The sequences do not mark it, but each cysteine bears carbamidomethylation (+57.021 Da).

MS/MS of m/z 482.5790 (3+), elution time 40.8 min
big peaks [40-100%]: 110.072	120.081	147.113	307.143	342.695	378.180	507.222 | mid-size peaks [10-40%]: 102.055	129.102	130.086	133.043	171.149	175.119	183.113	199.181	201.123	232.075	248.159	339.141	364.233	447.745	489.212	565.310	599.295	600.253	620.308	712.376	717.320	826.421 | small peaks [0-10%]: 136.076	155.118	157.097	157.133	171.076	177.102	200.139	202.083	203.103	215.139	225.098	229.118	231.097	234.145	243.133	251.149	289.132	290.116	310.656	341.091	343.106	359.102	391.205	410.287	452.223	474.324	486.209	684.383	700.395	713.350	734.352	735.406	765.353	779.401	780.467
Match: IIHSGGFNLEACK - 99%
Modified residues: only the fixed ones
Molecular formula: C63H100N18O19S
Calculated monoisotopic mass: 1444.7133 Da
Error: +1.3 ppm
Cleavages seen: 8 of 12
Residues the ladder does not order: I1-H3, S4-G6
Peak assignments:
mz,ion
120.081,imm F
378.180,y_3
110.072,imm H
507.222,y_4
307.143,y_2
147.113,y_1
129.102,y_1-H2O
826.421,b_8
565.310,b_6
712.376,b_7
620.308,y_5
489.212,y_4-H2O
133.043,imm C(cam)
364.233,b_3
130.086,y_1-NH3
717.320,y_6-NH3
102.055,imm E
199.181,a_2
232.075,internal-AC
339.141,internal-HSGG
225.098,internal-HS
251.149,internal-IH
684.383,a_7
243.133,internal-LE
734.352,y_6
215.139,internal-LE-CO
290.116,y_2-NH3
289.132,y_2-H2O
310.656,y_5^2
202.083,internal-SGG

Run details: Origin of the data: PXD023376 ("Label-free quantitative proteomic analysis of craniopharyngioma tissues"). Sample species: Homo sapiens. Sample details: material: tumor tissue; clinical group: adamantinomatous craniopharyngioma. The proteins had been digested by trypsin. Fragmentation was carried out by HCD, with Q Exactive Plus as the instrument.